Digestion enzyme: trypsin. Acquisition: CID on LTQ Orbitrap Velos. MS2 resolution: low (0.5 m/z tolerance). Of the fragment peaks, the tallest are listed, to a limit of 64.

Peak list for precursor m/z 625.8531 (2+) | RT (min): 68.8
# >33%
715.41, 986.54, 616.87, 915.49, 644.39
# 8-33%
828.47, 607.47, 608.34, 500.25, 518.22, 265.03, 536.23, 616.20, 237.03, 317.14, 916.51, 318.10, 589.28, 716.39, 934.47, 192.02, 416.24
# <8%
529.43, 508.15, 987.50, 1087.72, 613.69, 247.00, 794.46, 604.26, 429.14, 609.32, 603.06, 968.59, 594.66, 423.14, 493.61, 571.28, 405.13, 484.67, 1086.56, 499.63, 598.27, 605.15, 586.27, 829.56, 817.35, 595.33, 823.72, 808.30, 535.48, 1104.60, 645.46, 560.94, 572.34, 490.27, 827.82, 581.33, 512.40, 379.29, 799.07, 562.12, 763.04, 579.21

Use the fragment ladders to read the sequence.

The 2+ precursor at m/z 625.8531 corresponds to a neutral mass of 1249.692 Da.

y ladder, starting at 19.018 for water plus a proton, read from the C-terminus:
y 317.14: +298.12 = a stretch of undetermined residues
y 416.24: +99.10 = V
y 529.43: +113.19 = L/I
y 644.39: +114.96 = D
y 715.41: +71.02 = A
y 828.47: +113.06 = L/I
y 915.49: +87.02 = S
y 986.54: +71.05 = A
y 1087.72: +101.18 = T
MH+ minus the last y ion: 162.98 = Y

From a start of one proton (1.007), the b ions read from the N-terminal end:
b2 265.03: +264.02 = a gap, perhaps T + Y
b4 423.14: +158.11 = a gap, perhaps A + S, or G + T
b5 536.23: +113.09 = L/I
b6 607.47: +71.24 = A
b 934.47: +327.00 = a stretch of undetermined residues
b 1104.60: +170.13 = a gap, perhaps A + V, or G + L/I
MH+ less water exceeds the last b ion by 128.09, corresponding to K/Q

Putting the steps together: YTASLADLV<170.13>(K/Q). This is not a full sequence. Leu and Ile weigh the same, so both are written L.

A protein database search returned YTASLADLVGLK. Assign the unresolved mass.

170.13: GL, 170.106 by calculation
Peptide mass: 1249.692 Da (calculated).

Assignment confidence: very high
Peak annotations:
a2+ 237.03
b2-H2O+ 247.00
b2+ 265.03
y3+ 317.14
b4-H2O+ 405.13
y4+ 416.24
b4+ 423.14
a5+ 508.15
y5-NH3+ 512.40
b5-H2O+ 518.22
y5+ 529.43
b5+ 536.23
b6-H2O+ 589.28
b6+ 607.47
precursor-H2O++ 616.87
y6+ 644.39
y6+ iso1 645.46
y7+ 715.41
y7+ iso1 716.39
b8-H2O+ 817.35
y8+ 828.47
y8+ iso1 829.56
y9+ 915.49
y9+ iso1 916.51
b9+ 934.47
y10-H2O+ 968.59
y10+ 986.54
y10+ iso1 987.50
b11-H2O+ 1086.56
y11+ 1087.72
b11+ 1104.60